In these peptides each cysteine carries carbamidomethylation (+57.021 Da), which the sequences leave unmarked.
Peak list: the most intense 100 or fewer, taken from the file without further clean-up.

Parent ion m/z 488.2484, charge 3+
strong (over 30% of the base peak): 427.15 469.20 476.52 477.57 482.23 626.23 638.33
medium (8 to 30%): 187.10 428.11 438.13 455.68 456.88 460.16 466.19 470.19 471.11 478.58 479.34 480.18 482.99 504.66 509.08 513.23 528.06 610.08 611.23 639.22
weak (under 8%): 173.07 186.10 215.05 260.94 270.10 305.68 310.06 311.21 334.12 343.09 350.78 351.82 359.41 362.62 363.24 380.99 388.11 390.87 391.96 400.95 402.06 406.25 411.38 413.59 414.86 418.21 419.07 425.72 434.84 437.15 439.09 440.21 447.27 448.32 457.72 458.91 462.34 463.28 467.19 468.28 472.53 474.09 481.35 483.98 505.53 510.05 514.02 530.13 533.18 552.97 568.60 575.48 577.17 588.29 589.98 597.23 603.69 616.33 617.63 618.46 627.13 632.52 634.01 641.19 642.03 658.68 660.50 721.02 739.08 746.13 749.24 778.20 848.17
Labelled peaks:
m/z 270.10: b2
m/z 310.06: y2
m/z 380.99: y3
m/z 427.15: y8 2+ or b8 2+
m/z 438.13: y4 or b4
m/z 455.68: y9 2+
m/z 482.23: p-H2O 3+
m/z 509.08: y5
m/z 510.05: y5 isotope
m/z 513.23: y10 2+ or b10 2+
m/z 610.08: y6 or b6
Call: LRPADGNETAGAYK
P(correct): 0.99
Formula: C62H99N19O22
Calculated monoisotopic mass: 1461.7212 Da
Precursor error: +1.5 ppm
Matched intensity: 24%

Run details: The proteins were cleaved with trypsin. Precursor fragmentation: CID. The fragment scans are low resolution (about ±0.5 m/z).